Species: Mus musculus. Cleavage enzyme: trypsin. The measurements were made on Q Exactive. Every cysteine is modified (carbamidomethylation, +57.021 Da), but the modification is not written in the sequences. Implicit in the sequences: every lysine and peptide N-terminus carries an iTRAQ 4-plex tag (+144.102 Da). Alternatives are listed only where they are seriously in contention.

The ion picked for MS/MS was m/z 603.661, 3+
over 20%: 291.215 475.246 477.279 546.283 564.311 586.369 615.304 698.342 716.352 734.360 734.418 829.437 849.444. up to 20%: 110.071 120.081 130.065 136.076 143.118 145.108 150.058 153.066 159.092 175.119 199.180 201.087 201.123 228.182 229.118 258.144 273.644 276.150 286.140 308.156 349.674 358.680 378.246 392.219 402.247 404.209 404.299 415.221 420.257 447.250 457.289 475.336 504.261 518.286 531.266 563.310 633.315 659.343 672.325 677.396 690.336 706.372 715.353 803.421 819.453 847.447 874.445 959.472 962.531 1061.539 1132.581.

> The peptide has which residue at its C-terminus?
Lysine (K).

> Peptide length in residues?
15 residues.

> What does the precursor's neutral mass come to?
M = (m/z − 1.00728) × 3 = 1807.961 Da.

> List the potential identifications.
{"MQAASTLIDGLSGEK": "99%"}

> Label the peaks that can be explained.
mz,ion
564.311,y4
291.215,y1
716.352,b6-H2O
477.279,y3
546.283,b4
849.444,y7
475.246,b3
829.437,b7-H2O
734.418,y6
615.304,b5-H2O
734.360,b6
633.315,b5
847.447,b7
420.257,y2
404.209,b2
145.108,whole tag
677.396,y5
286.140,internal-IDG
962.531,y8
402.247,y2-H2O
229.118,internal-ID
201.123,internal-LS
1132.581,b10
276.150,b1
258.144,internal-GLS
518.286,a4
447.250,a3
819.453,a7
706.372,a6

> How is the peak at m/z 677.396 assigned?
For m/z 677.396, the assignment is y5: the last 5 residues (LSGEK), charge 1+.